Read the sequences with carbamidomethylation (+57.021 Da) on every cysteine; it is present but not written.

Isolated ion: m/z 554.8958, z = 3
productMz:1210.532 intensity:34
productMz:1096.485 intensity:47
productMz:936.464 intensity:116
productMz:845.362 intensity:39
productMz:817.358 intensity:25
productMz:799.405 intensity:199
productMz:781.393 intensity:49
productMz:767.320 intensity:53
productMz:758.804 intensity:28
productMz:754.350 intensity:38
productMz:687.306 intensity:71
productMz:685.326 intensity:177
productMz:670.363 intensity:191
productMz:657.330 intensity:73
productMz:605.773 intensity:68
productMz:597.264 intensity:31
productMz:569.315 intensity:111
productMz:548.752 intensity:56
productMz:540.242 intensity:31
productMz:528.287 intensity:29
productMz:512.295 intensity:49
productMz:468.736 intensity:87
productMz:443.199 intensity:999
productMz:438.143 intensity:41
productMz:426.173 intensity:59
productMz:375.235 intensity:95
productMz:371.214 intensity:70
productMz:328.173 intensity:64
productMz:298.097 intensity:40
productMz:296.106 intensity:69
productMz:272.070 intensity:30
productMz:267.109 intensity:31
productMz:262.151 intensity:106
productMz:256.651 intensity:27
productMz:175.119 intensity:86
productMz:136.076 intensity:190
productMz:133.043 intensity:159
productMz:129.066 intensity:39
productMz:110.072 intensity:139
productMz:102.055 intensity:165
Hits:
1) ECYNCHETGHISR, probability 99%
Modified residues: only the fixed ones
Elemental formula: C66H99N23O24S2
Monoisotopic mass: 1661.6675 Da
Explained intensity: 57%
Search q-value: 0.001
Measured neutral mass: 1661.666 Da
Order not shown by the fragments: none
Explained peaks: 102.055: a1, 110.072: Imm-H, 133.043: Imm-C(cam), 136.076: Imm-Y, 175.119: y1, 256.651: y4²⁺, 262.151: y2, 267.109: int. HE, 272.070: b2-H2O, 298.097: int. CH, 375.235: y3, 438.143: int. CYN, 468.736: y8²⁺, 512.295: y4, 540.242: y9-NH3²⁺, 548.752: y9²⁺, 569.315: y5, 597.264: y10-NH3²⁺, 605.773: y10²⁺, 670.363: y6, 687.306: y11²⁺, 758.804: y12-NH3²⁺, 767.320: y12²⁺, 781.393: y7-H2O, 799.405: y7, 936.464: y8, 1210.532: y10

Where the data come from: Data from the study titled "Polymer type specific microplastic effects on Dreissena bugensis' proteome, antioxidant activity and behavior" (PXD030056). The sample originates from Dreissena rostriformis bugensis. Proteins were cut into peptides with trypsin. Measured on Q Exactive HF-X.